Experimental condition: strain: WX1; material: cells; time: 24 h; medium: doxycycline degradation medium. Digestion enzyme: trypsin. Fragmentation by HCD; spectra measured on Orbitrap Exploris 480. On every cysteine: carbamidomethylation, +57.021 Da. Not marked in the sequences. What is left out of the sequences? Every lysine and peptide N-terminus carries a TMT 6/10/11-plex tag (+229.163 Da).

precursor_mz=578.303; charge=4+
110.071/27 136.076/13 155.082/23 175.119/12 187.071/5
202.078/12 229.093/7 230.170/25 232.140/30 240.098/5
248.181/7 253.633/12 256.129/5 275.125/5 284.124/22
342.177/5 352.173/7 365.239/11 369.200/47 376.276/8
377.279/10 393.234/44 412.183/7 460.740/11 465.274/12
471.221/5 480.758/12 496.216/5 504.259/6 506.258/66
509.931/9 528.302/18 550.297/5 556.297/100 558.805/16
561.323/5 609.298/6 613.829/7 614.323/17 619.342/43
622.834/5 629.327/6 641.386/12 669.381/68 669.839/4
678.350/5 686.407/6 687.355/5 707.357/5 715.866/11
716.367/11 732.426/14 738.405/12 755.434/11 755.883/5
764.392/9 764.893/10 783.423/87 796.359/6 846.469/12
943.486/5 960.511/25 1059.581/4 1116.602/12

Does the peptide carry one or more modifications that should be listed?
None to report.

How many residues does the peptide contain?
18 residues long.

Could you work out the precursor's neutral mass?
Result 2309.183 Da; calc: (m/z − 1.00728) × 4.

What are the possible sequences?
1) YYLNPGEQGVNNLLHHGR [very high, 99%]

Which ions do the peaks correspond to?
175.119 [y1], 232.140 [y2], 369.200 [y3], 506.258 [y4], 253.633 [y4(2+)], 619.342 [y5], 732.426 [y6], 846.469 [y7], 960.511 [y8], 480.758 [y8(2+)], 1059.581 [y9], 1116.602 [y10], 558.805 [y10(2+)], 622.834 [y11(2+)], 687.355 [y12(2+)], 715.866 [y13(2+)], 764.392 [y14(2+)], 509.931 [y14(3+)], 393.234 [b1], 556.297 [b2], 669.381 [b3], 783.423 [b4], 352.173 [y3-17], 943.486 [y8-17], 550.297 [y10-17(2+)], 614.323 [y11-17(2+)], 678.350 [y12-18(2+)], 707.357 [y13-17(2+)], 755.883 [y14-17(2+)], 365.239 [a1], 528.302 [a2], 641.386 [a3], 755.434 [a4], 155.082 [PG internal], 187.071 [GE internal], 229.093 [NN internal], 275.125 [HH internal], 284.124 [PGE internal], 342.177 [NNL internal], 412.183 [PGEQ internal], 110.071 [imm H], 136.076 [imm Y], 230.170 [whole tag], 716.367 [y13(2+) M+1], 764.893 [y14(2+) M+1]

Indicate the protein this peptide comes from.
Uncharacterized protein (EG352_11610, A0A1Z3W4I5, Chryseobacterium indologenes), residues 93 to 110; number of other genes with the same peptide: 1.

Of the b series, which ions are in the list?
b1, b2, b3 and b4.

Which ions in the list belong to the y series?
y1, y2, y3, y4, y5, y6, y7, y8, y9, y10, y11, y12, y13 and y14.

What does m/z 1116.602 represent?
m/z 1116.602 is identified as y10, representing the last 10 residues (GVNNLLHHGR), charge 1+.